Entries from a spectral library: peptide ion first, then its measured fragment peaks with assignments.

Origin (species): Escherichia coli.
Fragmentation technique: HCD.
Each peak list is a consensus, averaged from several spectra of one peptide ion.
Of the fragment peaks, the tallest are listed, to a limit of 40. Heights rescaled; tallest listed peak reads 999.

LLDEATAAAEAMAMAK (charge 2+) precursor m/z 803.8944
120.081 423
129.102 495 y1-H2O
134.993 368
136.076 391
147.113 287 y1
175.119 520
185.165 454
187.144 288
199.180 999 a2
201.124 284 y2-NH3
210.025 215
213.160 535
215.139 288
218.150 229 y2
227.175 388 b2
229.118 340 int(LD)
243.133 396
245.077 455 int(DE)
316.114 504 int(DEA)
342.203 645 b3
349.190 226 y3
420.227 312 y4
455.285 238
551.266 209 y5
558.336 449
622.305 305 y6
671.420 331
751.348 201 y7
799.483 325
822.385 411 y8
893.423 548 y9
927.537 492
964.461 458 y10
1055.597 757
1065.508 521 y11
1136.545 229 y12
1154.668 465
1283.704 335
1380.613 212 y14
1396.797 268
ID confidence: 99%

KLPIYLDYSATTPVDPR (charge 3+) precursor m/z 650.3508
136.076 179 imm(Y)
147.113 23
169.133 26
171.113 23
173.128 37
175.119 94 y1
183.149 69
185.092 30
185.128 23
185.165 50
201.123 38
213.160 33
242.186 46 b2
255.145 26 y2-NH3
272.171 999 y2
292.163 73 y5++
374.207 50 int(PIY)
498.340 32
583.319 279 y5
600.356 33
602.318 59 int(PIYLD)
684.366 71 y6
694.367 23
765.390 46 int(PIYLDY)
785.414 78 y7
843.500 74 b7
856.439 26
885.543 27
928.463 23
956.579 26
970.500 23
1006.559 36 b8
1070.600 23
1071.604 75
1075.580 34 b9-H2O
1093.592 30 b9
1100.514 33
1164.631 29 b10
1187.545 42
1247.668 25 b11-H2O
ID confidence: 99%